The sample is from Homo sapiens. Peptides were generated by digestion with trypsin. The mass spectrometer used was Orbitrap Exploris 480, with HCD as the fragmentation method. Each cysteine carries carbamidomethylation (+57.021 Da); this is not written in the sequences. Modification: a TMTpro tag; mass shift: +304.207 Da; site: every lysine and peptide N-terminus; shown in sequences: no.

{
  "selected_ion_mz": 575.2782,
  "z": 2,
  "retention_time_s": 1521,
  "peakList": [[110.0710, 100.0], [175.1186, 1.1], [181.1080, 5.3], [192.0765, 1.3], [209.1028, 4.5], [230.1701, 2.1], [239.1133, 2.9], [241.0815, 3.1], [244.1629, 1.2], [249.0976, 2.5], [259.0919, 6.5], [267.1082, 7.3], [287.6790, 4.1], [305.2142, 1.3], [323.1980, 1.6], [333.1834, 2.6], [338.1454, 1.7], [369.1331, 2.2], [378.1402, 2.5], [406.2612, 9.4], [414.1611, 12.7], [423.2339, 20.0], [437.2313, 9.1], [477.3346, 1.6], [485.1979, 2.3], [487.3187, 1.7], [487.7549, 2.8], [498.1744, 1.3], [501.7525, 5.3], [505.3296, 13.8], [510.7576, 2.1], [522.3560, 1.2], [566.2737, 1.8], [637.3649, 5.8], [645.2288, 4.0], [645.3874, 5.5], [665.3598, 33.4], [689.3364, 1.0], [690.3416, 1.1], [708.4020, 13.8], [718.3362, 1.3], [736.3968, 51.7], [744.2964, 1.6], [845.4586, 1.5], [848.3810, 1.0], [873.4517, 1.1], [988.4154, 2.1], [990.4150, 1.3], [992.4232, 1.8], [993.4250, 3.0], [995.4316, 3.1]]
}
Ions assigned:
110.0710,imm(H)
181.1080,internal-AH-CO
209.1028,internal-AH
239.1133,internal-HE-CO
249.0976,internal-HE-H2O
259.0919,y2-H2O
267.1082,internal-HE
305.2142,cleaved tag
338.1454,internal-AHE
369.1331,internal-CAH
406.2612,b1
414.1611,y3
437.2313,b5^2
477.3346,a2
485.1979,y4
487.3187,b2-H2O
498.1744,internal-CAHE
501.7525,b6^2
505.3296,b2
566.2737,precursor-H2O^2
637.3649,a3
645.2288,y5
665.3598,b3
708.4020,a4
736.3968,b4
744.2964,y6
845.4586,a5
873.4517,b5
Best candidate: TVCAHEE (prob. 99%)
Modifications: only the fixed ones
Molecular formula: C41[13C]7H77N11[15N]2O17S
Share of listed intensity explained: 82%
Backbone bonds with an ion: 6 of 6
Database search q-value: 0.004
Neutral mass: 1148.542 Da
Cleavage: one end was not made by the enzyme
Order not fixed by the main ion series: none